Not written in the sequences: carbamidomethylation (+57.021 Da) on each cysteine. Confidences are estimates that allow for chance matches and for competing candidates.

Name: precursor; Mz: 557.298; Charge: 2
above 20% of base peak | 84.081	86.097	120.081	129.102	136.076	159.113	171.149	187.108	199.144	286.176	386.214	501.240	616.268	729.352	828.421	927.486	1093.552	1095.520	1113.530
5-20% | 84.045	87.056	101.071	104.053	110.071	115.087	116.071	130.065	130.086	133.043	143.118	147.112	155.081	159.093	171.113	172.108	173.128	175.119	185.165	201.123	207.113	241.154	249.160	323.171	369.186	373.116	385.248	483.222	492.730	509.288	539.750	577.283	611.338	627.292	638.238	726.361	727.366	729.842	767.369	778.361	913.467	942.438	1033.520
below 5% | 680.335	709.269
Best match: SVVVLDDPNR
Confidence in the match: secure, 99%
Cleavages seen: 7 of 9
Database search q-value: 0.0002
Precursor neutral mass: 1112.581 Da
Residues whose order the peaks leave open: S1-V2, P8-N9
Peak labels: 187.108 b2 | 159.113 a2 | 386.214 y3 | 86.097 immonium L/I | 729.352 y6 | 286.176 b3 | 828.421 y7 | 616.268 y5 | 171.149 internal-VV-CO | 927.486 y8 | 199.144 internal-VV | 501.240 y4 | 175.119 y1 | 385.248 b4 | 87.056 immonium N | 369.186 y3-NH3

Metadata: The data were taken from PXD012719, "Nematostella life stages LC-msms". The sample was prepared from Nematostella vectensis. Cleavage enzyme: trypsin. Instrument for these spectra: Q Exactive. Fragments with a clear isotope pattern were recalculated as singly charged ions.